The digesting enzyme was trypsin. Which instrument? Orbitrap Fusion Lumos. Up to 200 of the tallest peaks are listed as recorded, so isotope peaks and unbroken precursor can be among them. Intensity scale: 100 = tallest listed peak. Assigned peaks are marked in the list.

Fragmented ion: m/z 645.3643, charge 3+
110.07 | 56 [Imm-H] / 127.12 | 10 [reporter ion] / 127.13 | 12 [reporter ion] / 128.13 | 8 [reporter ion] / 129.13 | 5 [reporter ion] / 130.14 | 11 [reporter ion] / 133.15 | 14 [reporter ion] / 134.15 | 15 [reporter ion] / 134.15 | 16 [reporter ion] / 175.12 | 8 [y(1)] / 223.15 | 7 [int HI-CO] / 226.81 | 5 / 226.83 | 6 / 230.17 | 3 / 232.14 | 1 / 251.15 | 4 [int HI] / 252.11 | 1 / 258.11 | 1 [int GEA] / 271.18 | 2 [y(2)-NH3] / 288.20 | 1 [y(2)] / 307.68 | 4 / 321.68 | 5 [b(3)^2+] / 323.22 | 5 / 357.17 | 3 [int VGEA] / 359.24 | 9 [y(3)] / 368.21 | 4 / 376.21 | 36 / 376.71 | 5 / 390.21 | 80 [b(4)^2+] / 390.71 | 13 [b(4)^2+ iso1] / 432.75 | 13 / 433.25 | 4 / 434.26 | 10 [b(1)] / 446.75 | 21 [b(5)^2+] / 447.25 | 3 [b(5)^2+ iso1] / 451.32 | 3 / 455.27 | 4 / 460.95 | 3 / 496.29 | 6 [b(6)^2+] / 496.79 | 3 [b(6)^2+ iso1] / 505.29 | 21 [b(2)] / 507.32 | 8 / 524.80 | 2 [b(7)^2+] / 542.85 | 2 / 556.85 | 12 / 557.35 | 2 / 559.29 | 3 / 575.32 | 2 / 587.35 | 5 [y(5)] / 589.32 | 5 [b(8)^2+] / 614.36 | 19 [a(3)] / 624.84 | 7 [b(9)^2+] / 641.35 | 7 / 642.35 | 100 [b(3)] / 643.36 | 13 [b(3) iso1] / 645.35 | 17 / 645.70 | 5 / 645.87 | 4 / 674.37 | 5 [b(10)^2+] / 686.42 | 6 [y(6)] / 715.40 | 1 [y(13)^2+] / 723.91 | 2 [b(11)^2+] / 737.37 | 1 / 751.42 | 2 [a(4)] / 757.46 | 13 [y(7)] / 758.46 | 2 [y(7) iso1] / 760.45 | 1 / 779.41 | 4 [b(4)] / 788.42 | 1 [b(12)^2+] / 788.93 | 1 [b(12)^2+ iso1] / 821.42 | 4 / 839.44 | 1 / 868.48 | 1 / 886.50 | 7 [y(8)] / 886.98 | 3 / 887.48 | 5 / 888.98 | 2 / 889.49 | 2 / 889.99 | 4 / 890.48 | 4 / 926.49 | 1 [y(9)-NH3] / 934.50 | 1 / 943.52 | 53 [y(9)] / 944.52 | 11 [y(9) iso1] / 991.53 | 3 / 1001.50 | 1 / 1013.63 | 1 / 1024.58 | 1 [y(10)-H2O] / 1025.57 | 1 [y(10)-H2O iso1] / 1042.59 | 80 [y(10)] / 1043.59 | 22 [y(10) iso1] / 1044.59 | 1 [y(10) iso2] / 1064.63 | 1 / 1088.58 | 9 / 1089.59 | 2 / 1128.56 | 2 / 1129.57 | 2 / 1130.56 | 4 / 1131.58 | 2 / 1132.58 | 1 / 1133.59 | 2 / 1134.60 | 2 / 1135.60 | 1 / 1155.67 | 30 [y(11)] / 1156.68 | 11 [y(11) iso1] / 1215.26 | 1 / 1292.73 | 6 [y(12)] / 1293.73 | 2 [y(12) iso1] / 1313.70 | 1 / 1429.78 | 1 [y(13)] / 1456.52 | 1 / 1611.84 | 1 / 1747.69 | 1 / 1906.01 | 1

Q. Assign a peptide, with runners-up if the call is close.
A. [TMTpro]-EAHHIVGEAVVEAIR
Chance of being right: 0.99

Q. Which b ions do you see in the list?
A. b1, b2, b3, b4, b5, b6, b7, b8, b9, b10, b11 and b12.

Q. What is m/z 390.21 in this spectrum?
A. The peak at m/z 390.21 is the ion b(4)^2+, which here means the first 4 residues (EAHH), charge 2+.